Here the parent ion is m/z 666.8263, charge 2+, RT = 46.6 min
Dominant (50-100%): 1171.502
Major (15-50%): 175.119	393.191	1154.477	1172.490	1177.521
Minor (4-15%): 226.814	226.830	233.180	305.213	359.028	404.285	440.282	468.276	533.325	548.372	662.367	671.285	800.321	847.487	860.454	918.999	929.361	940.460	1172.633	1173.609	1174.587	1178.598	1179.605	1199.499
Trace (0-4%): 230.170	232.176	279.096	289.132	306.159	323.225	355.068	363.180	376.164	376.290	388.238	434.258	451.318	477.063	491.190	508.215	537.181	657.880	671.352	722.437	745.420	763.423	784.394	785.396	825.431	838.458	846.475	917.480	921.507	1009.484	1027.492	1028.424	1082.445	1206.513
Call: (+304.21)-VEEYDSMR, almost certain
Modifications: a TMTpro tag on the N-terminus
Elemental formula: C50[13C]7H90N12[15N]2O20S
Monoisotopic mass: 1331.6352 Da
Mass error: +2.1 ppm
Explained intensity: 31%
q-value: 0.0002
Protein: Segregation and condensation protein A (scpA, Q6MLN1)
Location: 247-254
Protein's organism: Bdellovibrio bacteriovorus
Order not fixed by the main ion series: none
What each peak is:
mz,ion
175.119,y1
306.159,y2
393.191,y3
508.215,y4
671.285,y5
800.321,y6
929.361,y7
404.285,b1
533.325,b2
662.367,b3
825.431,b4
940.460,b5
1027.492,b6
289.132,y2-NH3
376.164,y3-NH3
491.190,y4-NH3
1009.484,b6-H2O
376.290,a1
537.181,int. EEYD
305.213,whole tag

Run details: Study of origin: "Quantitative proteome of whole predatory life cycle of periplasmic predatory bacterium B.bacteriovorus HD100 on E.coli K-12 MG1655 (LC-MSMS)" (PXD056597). The analysed material came from Bdellovibrio bacteriovorus HD100. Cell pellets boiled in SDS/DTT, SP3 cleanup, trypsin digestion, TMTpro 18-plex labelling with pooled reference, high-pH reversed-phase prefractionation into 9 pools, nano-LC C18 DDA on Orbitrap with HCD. Sample conditions: strain: HD100 and K-12 MG1655; material: cell pellet; genotype: wild type; medium: Ca/HEPES buffer. Proteins were subjected to digestion with trypsin. Recorded on Orbitrap Fusion Lumos.